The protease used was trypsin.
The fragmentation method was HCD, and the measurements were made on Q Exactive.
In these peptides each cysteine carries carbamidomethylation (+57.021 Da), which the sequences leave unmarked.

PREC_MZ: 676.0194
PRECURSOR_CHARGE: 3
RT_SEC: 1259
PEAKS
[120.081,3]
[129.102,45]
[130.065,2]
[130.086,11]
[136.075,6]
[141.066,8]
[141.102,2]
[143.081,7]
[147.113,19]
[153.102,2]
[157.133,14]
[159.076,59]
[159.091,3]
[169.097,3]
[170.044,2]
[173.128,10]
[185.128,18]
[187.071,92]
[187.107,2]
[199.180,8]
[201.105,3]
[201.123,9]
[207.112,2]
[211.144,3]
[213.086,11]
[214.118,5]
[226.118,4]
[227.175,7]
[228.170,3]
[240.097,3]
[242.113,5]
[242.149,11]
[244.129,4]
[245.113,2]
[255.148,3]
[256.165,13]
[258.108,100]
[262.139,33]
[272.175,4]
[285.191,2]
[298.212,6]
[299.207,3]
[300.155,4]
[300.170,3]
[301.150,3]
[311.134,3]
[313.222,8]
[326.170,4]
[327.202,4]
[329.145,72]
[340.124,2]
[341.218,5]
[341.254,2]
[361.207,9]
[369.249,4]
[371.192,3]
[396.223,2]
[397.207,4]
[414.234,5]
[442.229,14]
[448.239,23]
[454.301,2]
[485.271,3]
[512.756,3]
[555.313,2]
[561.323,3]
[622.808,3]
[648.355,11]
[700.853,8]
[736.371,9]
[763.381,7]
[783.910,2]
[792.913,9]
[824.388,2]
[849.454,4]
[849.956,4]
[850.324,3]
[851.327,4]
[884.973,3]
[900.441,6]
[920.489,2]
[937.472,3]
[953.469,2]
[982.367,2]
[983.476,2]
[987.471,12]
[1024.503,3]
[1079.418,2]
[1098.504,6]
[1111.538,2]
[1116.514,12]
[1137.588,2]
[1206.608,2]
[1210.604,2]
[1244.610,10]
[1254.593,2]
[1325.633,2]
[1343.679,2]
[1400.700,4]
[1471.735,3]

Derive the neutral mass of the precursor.
Result 2025.036 Da; calc: (m/z − 1.00728) × 3.

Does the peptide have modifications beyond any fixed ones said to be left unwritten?
No, none to report.

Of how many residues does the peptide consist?
Length: 20 residues.

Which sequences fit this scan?
DAAAILAGVKESHDSISVDK (0.99)

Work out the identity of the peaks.
y1 = 147.113 | y2 = 262.139 | y3 = 361.207 | y4 = 448.239 | y5 = 561.323 | y6 = 648.355 | y7 = 763.381 | y8 = 900.441 | y9 = 987.471 | y10 = 1116.514 | y11 = 1244.610 | y11(2+) = 622.808 | y12 = 1343.679 | y13 = 1400.700 | y13(2+) = 700.853 | y14 = 1471.735 | y14(2+) = 736.371 | y15(2+) = 792.913 | y16(2+) = 849.454 | y17(2+) = 884.973 | y18(2+) = 920.489 | b2 = 187.071 | b3 = 258.108 | b4 = 329.145 | b5 = 442.229 | b6 = 555.313 | y1-H2O = 129.102 | y1-NH3 = 130.086 | y2-H2O = 244.129 | y2-NH3 = 245.113 | y10-H2O = 1098.504 | y15-H2O(2+) = 783.910 | b3-H2O = 240.097 | b4-H2O = 311.134 | a2 = 159.076 | a4 = 301.150 | a5 = 414.234 | int. AA = 143.081 | int. AI-CO = 157.133 | int. SV-H2O = 169.097 | int. SI-CO = 173.128 | int. AI = 185.128 | int. SV = 187.107 | int. IL-CO = 199.180 | int. SI = 201.123 | int. AAA = 214.118 | int. IL = 227.175 | int. VK = 228.170 | int. LAG = 242.149 | int. AAI = 256.165 | int. GVK = 285.191 | int. AIL = 298.212 | int. AAAI = 327.202 | int. SHD = 340.124 | int. LAGV = 341.218 | int. AAIL = 369.249 | y16(2+) iso1 = 849.956

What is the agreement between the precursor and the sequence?
The computed m/z is 676.0199; the error is therefore -0.7 ppm.

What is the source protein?
Small soluble cyt c (naxL, Q1Q7P4, Kuenenia stuttgartiensis), residues 62 to 81.

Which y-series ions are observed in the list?
y1, y2, y3, y4, y5, y6, y7, y8, y9, y10, y11, y12, y13, y14, y15, y16, y17 and y18.

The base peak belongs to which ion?
That peak, m/z 258.108, is b3: the first 3 residues (DAA), charge 1+.